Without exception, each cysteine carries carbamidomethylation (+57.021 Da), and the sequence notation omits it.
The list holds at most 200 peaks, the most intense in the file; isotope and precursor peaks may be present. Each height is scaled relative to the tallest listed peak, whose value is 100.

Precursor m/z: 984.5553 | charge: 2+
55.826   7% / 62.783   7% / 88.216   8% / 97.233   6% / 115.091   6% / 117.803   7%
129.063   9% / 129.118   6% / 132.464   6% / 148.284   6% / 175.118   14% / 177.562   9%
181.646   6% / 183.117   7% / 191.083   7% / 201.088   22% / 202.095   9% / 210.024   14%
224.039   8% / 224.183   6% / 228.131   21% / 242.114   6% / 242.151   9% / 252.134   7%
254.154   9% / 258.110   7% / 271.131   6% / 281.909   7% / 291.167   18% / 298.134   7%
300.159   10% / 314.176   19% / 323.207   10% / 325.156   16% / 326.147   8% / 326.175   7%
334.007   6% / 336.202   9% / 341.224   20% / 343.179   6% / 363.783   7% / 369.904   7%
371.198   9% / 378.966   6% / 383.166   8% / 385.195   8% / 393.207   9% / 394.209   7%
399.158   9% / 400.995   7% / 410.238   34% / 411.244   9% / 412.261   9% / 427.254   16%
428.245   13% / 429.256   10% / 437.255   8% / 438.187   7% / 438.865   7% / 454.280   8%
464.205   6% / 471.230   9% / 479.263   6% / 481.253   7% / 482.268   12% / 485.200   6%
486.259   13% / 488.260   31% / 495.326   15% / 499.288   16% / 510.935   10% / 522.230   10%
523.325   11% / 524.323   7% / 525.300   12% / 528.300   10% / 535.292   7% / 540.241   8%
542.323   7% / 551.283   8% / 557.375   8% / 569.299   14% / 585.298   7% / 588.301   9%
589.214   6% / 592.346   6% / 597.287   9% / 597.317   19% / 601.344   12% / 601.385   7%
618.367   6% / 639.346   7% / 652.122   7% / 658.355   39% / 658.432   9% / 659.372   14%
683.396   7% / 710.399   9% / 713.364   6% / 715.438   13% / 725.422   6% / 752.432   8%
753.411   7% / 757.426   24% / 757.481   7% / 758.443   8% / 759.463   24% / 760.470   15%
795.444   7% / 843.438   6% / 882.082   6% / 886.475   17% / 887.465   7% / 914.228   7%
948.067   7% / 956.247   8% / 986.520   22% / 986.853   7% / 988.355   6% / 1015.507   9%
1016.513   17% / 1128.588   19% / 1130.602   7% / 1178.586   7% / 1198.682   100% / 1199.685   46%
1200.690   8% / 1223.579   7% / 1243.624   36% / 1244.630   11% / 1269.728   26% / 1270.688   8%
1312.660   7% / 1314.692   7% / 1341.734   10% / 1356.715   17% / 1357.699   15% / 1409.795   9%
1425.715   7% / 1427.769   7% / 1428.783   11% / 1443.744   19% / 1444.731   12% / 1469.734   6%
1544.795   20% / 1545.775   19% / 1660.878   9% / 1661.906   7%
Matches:
* LNLSISAAPQVDTTGLVLR, confident, 99%
Chemical formula: C86H150N24O28 | Matched intensity: 24% | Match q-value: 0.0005 | Source protein: Pre-mRNA-processing factor 17 (CHLRE_04g226450v5, A0A2K3DUN6) | Location: 34-52 | Species: Chlamydomonas reinhardtii | Stretches of unproven order: L1-N2, S6-A7, P9-D12, G15-L18
Annotation: 175.118 is y1, 228.131 is b2, 323.207 is b3-H2O, 341.224 is b3, 410.238 is b4-H2O, 411.244 is b4-H2O+i, 428.245 is b4, 523.325 is b5-H2O, 557.375 is y5, 658.432 is y6, 752.432 is b8-H2O, 753.411 is b8-NH3, 759.463 is y7, 760.470 is y7+i, 1198.682 is y11, 1199.685 is y11+i, 1200.690 is y11+2i, 1269.728 is y12, 1409.795 is y14-H2O, 1427.769 is y14, 1428.783 is y14+i

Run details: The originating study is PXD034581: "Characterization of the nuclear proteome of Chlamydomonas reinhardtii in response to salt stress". The sample is from Chlamydomonas reinhardtii. Experimental condition: strain: CC-503 cw92 mt+; material: cells; extract: nuclear proteins; medium: TAP medium; time: 24 h. Proteins were cut into peptides with trypsin. The peptides were measured on maXis.